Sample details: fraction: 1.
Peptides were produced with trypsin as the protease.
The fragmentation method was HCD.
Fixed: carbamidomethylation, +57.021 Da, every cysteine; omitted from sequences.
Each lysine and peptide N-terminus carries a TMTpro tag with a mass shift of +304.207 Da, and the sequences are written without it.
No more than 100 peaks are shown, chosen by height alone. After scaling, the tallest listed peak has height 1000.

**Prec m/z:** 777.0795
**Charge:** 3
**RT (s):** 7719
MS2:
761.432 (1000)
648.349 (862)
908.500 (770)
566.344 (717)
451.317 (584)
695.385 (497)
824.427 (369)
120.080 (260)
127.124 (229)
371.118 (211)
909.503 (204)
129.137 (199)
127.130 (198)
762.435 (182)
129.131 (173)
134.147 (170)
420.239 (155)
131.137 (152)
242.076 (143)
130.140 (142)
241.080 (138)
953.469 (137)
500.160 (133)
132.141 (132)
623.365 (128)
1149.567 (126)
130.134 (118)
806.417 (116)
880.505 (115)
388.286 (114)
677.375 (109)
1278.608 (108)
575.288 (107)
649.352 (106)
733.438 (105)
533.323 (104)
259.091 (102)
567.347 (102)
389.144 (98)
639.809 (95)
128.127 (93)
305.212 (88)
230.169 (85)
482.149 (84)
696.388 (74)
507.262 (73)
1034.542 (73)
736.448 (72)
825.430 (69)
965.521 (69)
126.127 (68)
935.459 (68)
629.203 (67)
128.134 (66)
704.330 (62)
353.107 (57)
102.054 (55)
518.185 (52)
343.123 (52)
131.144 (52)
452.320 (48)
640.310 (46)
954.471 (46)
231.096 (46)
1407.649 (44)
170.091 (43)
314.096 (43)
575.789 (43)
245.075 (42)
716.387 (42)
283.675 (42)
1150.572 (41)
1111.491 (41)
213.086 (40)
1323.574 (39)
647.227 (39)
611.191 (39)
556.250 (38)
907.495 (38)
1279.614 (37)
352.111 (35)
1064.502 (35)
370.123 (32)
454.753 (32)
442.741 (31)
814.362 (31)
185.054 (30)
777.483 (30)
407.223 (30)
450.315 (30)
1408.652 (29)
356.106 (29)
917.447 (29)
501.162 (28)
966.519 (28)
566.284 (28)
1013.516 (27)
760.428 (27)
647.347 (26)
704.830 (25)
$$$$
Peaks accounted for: no assignments
Match: no reliable match